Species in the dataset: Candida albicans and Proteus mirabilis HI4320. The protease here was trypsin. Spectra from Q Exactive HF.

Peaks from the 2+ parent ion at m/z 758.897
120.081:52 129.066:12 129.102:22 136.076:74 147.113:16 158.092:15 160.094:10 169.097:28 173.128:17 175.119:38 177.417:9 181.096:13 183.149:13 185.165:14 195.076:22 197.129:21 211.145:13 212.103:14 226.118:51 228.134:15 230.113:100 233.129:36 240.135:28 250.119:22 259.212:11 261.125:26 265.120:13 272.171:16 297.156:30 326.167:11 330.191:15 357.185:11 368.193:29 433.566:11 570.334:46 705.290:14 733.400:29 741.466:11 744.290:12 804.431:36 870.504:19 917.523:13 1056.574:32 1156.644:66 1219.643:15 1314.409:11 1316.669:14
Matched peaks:
m/z 136.08: Y immonium
m/z 158.09: y1-NH3
m/z 175.12: y1
m/z 212.10: b2-H2O
m/z 230.11: b2
m/z 240.14: PAA internal
m/z 570.33: y5
m/z 733.40: y6
m/z 804.43: y7
m/z 917.52: y8
m/z 1156.64: y11
Best match: TQMPAALAYPLQGR
Certainty: confident, 99%
PTMs: none
Formula: C67H109N19O19S
Calculated mass: 1515.7868 Da
Explained intensity: 40%
Bond coverage: 7 of 13
Organism: Proteus mirabilis
Order not fixed by the main ion series: T1-Q2, P4-A6, P10-G13